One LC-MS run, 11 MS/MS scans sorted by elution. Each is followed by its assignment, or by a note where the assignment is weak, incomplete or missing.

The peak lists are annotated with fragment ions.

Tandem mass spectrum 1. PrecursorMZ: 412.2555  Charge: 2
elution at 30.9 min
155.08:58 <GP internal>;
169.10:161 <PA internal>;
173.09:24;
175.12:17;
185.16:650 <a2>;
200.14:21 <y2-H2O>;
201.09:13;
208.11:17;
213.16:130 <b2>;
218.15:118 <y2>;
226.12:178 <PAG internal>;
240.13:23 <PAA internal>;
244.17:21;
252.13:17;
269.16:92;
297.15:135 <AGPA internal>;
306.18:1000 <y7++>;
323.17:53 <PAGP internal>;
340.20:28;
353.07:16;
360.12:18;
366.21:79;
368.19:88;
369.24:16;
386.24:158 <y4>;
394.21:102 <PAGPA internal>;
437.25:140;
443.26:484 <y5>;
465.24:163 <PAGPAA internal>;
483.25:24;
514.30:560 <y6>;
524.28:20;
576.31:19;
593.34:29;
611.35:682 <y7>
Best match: LVPAGPAAK
Conf.: 99%
Alternative assignments: none found
Molecular formula: C38H66N10O10 | Error: +0.1 ppm | Protein: Periplasmic tail-specific protease (prc, Q9HYY3)

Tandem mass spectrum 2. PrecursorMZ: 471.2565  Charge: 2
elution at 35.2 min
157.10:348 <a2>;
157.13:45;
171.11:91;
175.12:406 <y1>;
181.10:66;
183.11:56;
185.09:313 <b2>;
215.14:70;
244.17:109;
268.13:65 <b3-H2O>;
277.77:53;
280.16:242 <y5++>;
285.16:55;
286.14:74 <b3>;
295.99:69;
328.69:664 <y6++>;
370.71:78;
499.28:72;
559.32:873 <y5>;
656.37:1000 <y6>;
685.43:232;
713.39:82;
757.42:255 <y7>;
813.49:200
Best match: SPTPPSVTR
Conf.: 99%
Alternative assignments: none found
Molecular formula: C40H68N12O14 | Error: +0.7 ppm | Protein: Phosphoethanolamine transferase CptA (PA4517, Q9HVQ5)

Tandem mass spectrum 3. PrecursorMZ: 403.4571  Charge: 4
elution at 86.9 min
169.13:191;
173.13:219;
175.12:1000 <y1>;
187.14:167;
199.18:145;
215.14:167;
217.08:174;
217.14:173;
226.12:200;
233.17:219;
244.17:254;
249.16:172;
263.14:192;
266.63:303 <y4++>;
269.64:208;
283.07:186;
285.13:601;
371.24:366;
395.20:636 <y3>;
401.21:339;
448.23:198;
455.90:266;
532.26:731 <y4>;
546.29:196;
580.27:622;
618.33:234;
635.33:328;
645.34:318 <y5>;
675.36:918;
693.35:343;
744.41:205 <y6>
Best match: VFHEEPQVLHYGR
Conf.: 90%
Alternative assignments: none found
Molecular formula: C74H107N21O20 | Error: -0.5 ppm | Protein: Methionine aminopeptidase (map, Q9HXY1)

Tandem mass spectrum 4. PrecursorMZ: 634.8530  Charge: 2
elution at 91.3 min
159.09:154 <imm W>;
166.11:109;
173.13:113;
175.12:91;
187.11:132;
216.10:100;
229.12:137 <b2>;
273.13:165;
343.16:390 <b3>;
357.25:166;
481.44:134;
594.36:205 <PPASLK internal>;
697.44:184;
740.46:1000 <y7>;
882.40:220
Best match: LDNWPPASLKK
Conf.: 90%
Alternative assignments: none found
Molecular formula: C59H93N15O16 | Error: -0.8 ppm | Protein: DNA-directed RNA polymerase subunit alpha (rpoA, O52760)

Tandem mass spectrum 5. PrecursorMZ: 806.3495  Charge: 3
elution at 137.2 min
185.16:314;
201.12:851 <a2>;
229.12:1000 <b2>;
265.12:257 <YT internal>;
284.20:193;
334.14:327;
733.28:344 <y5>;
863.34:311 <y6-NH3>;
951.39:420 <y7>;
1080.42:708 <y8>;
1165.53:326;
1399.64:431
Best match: VEYTSITDDEALEAFHTC(cam)C(cam)R
Conf.: 60%
Alternative assignments: other (40%)

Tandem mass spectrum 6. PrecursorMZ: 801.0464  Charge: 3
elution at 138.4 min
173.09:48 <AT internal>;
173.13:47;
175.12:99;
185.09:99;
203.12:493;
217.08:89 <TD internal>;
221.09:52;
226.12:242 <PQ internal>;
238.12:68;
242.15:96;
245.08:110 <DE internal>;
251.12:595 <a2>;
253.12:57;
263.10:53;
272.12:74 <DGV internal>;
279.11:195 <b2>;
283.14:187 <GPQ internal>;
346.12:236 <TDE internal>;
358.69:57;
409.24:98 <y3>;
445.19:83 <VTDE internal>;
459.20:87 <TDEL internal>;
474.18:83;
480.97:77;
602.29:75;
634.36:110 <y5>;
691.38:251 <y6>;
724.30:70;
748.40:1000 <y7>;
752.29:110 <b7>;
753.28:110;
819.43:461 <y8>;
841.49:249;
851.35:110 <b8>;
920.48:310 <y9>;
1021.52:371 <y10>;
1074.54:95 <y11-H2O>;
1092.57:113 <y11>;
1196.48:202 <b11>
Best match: FMSDDGVVTDELATTAGGPQYVK
Conf.: 99%
Alternative assignments: none found
Molecular formula: C104H161N25O38S | Error: +0.8 ppm | Protein: Amino acid binding protein (PA4913, Q9HUQ0)

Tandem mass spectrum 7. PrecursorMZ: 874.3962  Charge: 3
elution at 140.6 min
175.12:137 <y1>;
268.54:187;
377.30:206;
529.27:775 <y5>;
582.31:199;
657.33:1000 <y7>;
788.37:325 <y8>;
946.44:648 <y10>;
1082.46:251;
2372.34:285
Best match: SLSM(ox)AVGSLPDDDEEIASMGAPGAER
Conf.: 60%
Alternative assignments: other (40%)

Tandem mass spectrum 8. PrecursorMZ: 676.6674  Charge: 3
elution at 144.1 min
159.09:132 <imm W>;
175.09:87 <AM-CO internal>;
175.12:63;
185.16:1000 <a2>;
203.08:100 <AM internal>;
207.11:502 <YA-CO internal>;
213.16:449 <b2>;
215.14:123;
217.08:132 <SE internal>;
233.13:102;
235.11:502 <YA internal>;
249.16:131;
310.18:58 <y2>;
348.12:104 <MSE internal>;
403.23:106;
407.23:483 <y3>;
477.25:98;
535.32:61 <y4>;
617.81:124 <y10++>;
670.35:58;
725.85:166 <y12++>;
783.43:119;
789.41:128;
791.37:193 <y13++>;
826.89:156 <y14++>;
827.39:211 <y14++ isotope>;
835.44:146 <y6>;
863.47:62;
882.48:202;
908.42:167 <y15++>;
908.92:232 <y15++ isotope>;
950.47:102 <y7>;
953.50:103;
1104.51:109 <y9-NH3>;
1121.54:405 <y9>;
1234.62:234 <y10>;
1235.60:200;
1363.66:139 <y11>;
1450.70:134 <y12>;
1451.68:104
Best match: VLYAMSELGNDWNKPYK
Conf.: 99%
Alternative assignments: none found
Molecular formula: C93H138N22O27S | Error: -0.9 ppm | Protein: DNA gyrase subunit A (gyrA, P48372)

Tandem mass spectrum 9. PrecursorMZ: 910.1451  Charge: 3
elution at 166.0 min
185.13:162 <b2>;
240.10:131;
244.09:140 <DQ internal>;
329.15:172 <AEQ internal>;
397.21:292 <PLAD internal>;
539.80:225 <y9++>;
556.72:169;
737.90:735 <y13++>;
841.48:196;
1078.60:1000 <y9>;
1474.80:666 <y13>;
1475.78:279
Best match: LAEQLDQLSAGQPLADPHDLIQSIR
Conf.: 60%
Alternative assignments: other (40%)

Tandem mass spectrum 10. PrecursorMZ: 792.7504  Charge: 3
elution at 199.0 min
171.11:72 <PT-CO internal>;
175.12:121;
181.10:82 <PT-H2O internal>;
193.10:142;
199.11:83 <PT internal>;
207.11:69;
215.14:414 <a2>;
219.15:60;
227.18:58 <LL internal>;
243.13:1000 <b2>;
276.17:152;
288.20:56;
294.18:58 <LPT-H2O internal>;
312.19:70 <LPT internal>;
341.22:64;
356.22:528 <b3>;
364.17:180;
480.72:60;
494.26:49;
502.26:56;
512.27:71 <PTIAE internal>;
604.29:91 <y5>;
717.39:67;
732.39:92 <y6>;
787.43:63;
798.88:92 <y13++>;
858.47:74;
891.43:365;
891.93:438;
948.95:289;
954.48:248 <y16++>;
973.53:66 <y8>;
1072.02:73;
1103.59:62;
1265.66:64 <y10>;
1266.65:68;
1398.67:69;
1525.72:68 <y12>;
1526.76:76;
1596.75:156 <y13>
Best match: LELLPTIAEMYEQLKAEQEK
Conf.: 90%
Alternative assignments: none found
Molecular formula: C106H174N24O35S | Error: -0.0 ppm | Protein: ATP synthase subunit delta (atpH, Q9HT17)

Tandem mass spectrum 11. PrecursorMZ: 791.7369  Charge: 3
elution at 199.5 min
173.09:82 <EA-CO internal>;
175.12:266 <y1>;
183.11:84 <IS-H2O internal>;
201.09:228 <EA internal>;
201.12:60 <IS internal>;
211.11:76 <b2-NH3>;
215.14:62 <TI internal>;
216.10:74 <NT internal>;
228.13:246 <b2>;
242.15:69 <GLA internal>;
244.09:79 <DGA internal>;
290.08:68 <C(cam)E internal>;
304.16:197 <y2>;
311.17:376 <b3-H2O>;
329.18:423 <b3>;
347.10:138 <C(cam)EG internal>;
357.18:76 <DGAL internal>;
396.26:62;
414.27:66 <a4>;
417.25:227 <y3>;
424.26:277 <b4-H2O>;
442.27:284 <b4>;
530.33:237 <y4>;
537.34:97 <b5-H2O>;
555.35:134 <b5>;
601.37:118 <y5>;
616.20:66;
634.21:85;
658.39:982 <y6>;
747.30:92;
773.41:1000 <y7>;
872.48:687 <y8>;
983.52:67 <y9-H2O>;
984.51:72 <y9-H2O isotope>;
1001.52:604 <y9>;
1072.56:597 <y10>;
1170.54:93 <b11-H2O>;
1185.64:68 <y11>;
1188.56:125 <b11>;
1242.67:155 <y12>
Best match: LNTIISEAC(cam)EGLAEVDGALIER
Conf.: 99%
Alternative assignments: none found
Molecular formula: C100H169N27O37S | Error: -0.2 ppm | Protein: Ribonucleoside-diphosphate reductase (nrdA, Q9I4I1)

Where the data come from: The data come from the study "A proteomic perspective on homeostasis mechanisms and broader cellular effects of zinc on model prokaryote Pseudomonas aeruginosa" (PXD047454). Biological source: Pseudomonas aeruginosa PAO1. Proteomic study of how zinc availability affects Pseudomonas aeruginosa, comparing cultures grown in M9 minimal medium with or without 14.2 µM added Zn2+. Strain MPAO1 and a cntM knockout unable to make the zinc-complexing metabolite pseudopaline were used, with biological triplicates analysed by both DDA and DIA. Sample conditions: material: cells; medium: M9 minimal medium; time: 16 h (mid-log phase). The sample was digested using trypsin. Instrument for these spectra: Q Exactive.